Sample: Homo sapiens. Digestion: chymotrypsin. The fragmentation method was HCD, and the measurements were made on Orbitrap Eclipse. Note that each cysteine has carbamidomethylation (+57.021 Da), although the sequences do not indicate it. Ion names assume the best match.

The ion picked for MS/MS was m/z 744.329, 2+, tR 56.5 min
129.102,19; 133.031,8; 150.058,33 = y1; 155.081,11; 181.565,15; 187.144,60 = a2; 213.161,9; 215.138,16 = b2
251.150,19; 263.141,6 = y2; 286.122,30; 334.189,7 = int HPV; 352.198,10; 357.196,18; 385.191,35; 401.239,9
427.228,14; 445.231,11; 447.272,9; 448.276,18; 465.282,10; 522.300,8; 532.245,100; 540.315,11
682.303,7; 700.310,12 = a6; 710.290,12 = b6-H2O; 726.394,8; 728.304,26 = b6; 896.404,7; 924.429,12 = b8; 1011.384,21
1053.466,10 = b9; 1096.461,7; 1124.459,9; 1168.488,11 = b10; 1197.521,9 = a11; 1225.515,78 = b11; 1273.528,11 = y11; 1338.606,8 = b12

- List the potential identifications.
  TLDCTHPVEDGIM [near certain, 99%]